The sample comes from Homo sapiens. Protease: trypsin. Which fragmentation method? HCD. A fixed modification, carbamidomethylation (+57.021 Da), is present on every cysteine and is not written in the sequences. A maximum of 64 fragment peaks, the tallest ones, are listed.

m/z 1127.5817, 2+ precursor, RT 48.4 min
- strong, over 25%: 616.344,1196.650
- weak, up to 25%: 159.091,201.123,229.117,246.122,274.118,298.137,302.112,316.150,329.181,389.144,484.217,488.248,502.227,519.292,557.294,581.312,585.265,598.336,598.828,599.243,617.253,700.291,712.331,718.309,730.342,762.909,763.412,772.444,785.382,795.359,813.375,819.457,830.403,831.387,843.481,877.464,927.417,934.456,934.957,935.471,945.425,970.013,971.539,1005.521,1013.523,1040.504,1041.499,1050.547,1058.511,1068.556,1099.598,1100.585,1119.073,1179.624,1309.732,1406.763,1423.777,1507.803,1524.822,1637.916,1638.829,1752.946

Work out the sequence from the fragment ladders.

Precursor at m/z 1127.5817 and 2+, hence neutral mass 2253.149 Da.

The y-ion series, read from the C-terminus, with a start of 19.018 (water plus a proton):
y? 519.292: +500.274 = a gap (residues unknown)
y? 616.344: +97.052 = P
y? 772.444: +156.100 = R
y? 843.481: +71.037 = A
y? 971.539: +128.058 = Q
y? 1099.598: +128.059 = Q
y? 1196.650: +97.052 = P
y? 1309.732: +113.082 = L/I
y? 1423.777: +114.045 = N
y? 1524.822: +101.045 = T
y? 1637.916: +113.094 = L/I
y? 1752.946: +115.030 = D
Mass difference, last y ion to MH+: 501.21 = a gap (residues unknown)

Beginning at a proton (1.007), read the b ions from the N-terminus:
b2 229.117: +228.110 = a gap that fits D + L/I, or E + V, or M + P (order open)
b3 316.150: +87.033 = S
b4 502.227: +186.077 = W
b5 617.253: +115.026 = D
b6 730.342: +113.089 = L/I
b7 831.387: +101.045 = T
b8 945.425: +114.038 = N
b9 1058.511: +113.086 = L/I
b? 1638.829: +580.318 = a gap (residues unknown)

Together the steps give [228.110]SWDLTNLPQQARP[500.274], with each open stretch written as its mass. I and L are not distinguished.

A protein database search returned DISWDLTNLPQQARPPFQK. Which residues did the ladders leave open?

228.110 = DI (calculated 228.111)
500.274 = PFQK (calculated 500.275)
The whole peptide comes to 2253.154 Da, against 2253.149 measured.

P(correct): 99%
Fragment ions: 159.091 = W immonium; 201.123 = a2; 229.117 = b2; 246.122 = SW-CO internal; 274.118 = SW internal; 298.137 = b3-H2O; 302.112 = WD internal; 316.150 = b3; 329.181 = LTN internal; 389.144 = SWD internal; 484.217 = b4-H2O; 502.227 = b4; 519.292 = y4; 581.312 = PQQAR internal; 598.828 = y10²⁺; 599.243 = b5-H2O; 616.344 = y5; 617.253 = b5; 712.331 = b6-H2O; 730.342 = b6; 762.909 = y13²⁺; 763.412 = y13²⁺ iso1; 772.444 = y6; 813.375 = b7-H2O; 819.457 = y14²⁺; 831.387 = b7; 843.481 = y7; 927.417 = b8-H2O; 945.425 = b8; 970.013 = y16²⁺; 971.539 = y8; 1013.523 = y17²⁺; 1040.504 = b9-H2O; 1041.499 = b9-H2O iso1; 1058.511 = b9; 1099.598 = y9; 1119.073 = precursor-NH3²⁺; 1179.624 = y10-NH3; 1196.650 = y10; 1309.732 = y11; 1423.777 = y12; 1507.803 = y13-NH3; 1524.822 = y13; 1637.916 = y14; 1638.829 = b14; 1752.946 = y15